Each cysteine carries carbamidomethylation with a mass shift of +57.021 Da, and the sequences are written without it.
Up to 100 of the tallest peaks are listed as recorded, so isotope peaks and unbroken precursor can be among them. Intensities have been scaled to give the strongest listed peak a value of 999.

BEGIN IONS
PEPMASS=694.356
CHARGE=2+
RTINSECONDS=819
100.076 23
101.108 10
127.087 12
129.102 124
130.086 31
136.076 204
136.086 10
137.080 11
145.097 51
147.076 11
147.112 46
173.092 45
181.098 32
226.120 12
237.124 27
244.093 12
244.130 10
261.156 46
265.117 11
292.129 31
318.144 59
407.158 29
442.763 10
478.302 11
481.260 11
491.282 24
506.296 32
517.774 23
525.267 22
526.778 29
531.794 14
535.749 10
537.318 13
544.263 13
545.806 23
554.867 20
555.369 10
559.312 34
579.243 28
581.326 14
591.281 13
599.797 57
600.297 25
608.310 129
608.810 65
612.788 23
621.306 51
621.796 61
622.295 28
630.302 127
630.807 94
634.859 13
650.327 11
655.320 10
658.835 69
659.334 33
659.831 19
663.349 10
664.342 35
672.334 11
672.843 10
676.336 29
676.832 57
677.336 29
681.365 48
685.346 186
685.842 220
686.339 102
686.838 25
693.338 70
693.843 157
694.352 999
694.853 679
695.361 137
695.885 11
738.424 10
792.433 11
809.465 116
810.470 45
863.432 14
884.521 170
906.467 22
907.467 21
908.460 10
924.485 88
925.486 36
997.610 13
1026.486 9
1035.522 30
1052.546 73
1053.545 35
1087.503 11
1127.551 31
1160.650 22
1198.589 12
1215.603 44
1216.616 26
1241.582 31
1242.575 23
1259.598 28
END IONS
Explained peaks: y1 +K at 147.112, y2 +N at 261.156, y4 +YT at 525.267, y5 +R at 681.365, y6 +K at 809.465, y7 +D at 924.485, y8 +Q at 1052.546, y8(2+) at 526.778, y9 +Y at 1215.603, y9(2+) at 608.310, y10(2+) +T at 658.835, b2 +AT at 173.092, b5 +YQD at 579.243, b7 +KR at 863.432, b8 +Y at 1026.486, b9 +T at 1127.551, b10 +N at 1241.582, b10(2+) at 621.306, y1-H2O at 129.102, y1-NH3 at 130.086, y2-NH3 at 244.130, y5-H2O at 663.349, y5-NH3 at 664.342, y6-NH3 at 792.433, y7-H2O at 906.467, y8-NH3 at 1035.522, y8-H2O(2+) at 517.774, y9-NH3 at 1198.589, y9-NH3(2+) at 599.797, y10-NH3(2+) at 650.327, b3-H2O at 318.144, b10-NH3(2+) at 612.788, a2 at 145.097, precursor-H2O(2+) at 685.346, precursor-NH3(2+) at 685.842, precursor(2+) at 694.352, TY-CO internal at 237.124, QD internal at 244.093, TY internal at 265.117, YQ internal at 292.129, YQD internal at 407.158, imm. K at 101.108, imm. Y at 136.076, imm. Y+i at 137.080, y9-NH3(2+)+i at 600.297, y9(2+)+i at 608.810, y10(2+)+i at 659.334, y10(2+)+2i at 659.831, precursor-NH3(2+)+i at 686.339, precursor-NH3(2+)+2i at 686.838, precursor(2+)+i at 694.853, y6+i at 810.470, y7-H2O+i at 907.467, y7+i at 925.486, y8+i at 1053.545, y9+i at 1216.616, b10+i at 1242.575
Sequences that fit:
- ATYQDKRYTNK [0.99]
Mods: none | Molecular formula: C60H94N18O20 | Backbone bonds with an ion: 10 of 10 | Neutral mass: 1386.697 Da | Residues the ladder does not order: none

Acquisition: Material from Homo sapiens was analysed. Fragment ions were generated by HCD.